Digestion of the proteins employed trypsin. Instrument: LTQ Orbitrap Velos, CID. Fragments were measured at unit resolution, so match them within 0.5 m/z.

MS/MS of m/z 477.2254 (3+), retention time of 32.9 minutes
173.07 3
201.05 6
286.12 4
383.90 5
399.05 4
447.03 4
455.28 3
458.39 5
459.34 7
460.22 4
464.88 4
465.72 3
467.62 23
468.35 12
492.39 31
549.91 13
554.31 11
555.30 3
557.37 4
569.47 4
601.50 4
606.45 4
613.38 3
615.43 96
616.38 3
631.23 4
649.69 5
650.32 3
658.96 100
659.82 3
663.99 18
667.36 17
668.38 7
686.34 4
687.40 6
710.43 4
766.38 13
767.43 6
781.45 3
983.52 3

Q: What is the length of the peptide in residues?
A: Number of residues: 13.

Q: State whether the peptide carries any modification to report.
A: No modification to report.

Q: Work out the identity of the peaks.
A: 658.96: y(12) 2+; 615.43: y(11) 2+; 492.39: y(9) 2+; 549.91: y(10) 2+; 201.05: b(2); 447.03: b(4); 686.34: y(6); 631.23: b(6); 557.37: y(5); 399.05: y(3); 173.07: a(2); 983.52: y(9)

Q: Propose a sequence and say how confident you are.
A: ISMDPSIEGTHDK, high

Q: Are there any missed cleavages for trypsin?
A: Missed cleavages: none.

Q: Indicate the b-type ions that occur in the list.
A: b2, b4 and b6.